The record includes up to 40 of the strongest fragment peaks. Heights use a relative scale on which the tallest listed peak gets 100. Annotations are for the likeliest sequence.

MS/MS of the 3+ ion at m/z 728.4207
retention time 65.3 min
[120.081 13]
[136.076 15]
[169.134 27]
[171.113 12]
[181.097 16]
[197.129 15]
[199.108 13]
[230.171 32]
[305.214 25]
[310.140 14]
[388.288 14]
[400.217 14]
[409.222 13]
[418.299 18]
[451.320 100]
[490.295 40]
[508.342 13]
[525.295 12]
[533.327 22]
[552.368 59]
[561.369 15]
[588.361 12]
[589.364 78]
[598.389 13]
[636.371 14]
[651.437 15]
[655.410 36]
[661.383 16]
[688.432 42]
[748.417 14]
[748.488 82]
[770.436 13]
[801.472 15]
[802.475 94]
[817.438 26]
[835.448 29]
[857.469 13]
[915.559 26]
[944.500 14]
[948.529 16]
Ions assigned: y1 at 451.320, y2 at 552.368, y3 at 651.437, y4 at 748.488, b1 at 418.299, b2 at 533.327, b3 at 661.383, b4 at 748.417, b5 at 835.448, b6 at 948.529, b5-H2O at 817.438, intact tag at 305.214
Proposed peptides:
#1 (tmtpro)-IDQSSLTGESLPVTK(tmtpro) (uncertain, 60%)
#2 (tmtpro)-IDQSSLTGESIPVTK(tmtpro) (outside chance, 35%)
Precursor neutral mass: 2182.240 Da

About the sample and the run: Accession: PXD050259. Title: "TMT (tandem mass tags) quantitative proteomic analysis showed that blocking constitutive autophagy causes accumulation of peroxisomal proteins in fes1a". organism=Arabidopsis thaliana. The proteins were cleaved with trypsin. The spectra come from Q Exactive HF, and fragmentation was by HCD.